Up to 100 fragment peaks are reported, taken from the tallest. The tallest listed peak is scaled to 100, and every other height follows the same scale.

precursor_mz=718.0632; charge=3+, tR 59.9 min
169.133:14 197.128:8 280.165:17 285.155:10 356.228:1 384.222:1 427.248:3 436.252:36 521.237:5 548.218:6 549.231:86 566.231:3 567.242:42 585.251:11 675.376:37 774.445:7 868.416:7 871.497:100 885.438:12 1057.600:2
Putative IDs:
  GLNVTNTNAPISVPVGTATLGR (probable)
PTMs: none
Precursor mass error: +1.4 ppm
Intensity explained: 58%
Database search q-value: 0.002
Order taken from the database: G1-N3, T5-A9, P10-I11, S12-V13, G16-R22
Fragment annotation:
675.376 → y7
774.445 → y8
871.497 → y9
436.252 → y9++
1057.600 → y11
285.155 → b3
384.222 → b4
885.438 → b9
427.248 → y9-H2O++
868.416 → b9-NH3
356.228 → a4
169.133 → int(VP-CO)
197.128 → int(VP)

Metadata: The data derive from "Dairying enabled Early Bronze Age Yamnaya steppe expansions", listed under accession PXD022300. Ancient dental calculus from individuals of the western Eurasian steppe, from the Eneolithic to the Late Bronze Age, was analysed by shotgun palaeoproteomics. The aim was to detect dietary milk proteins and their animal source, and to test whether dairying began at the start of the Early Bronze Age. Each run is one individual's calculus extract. The sample: organism: Homo sapiens; material: dental calculus (ancient). enzyme=trypsin. Mass spectrometer: Q Exactive HF.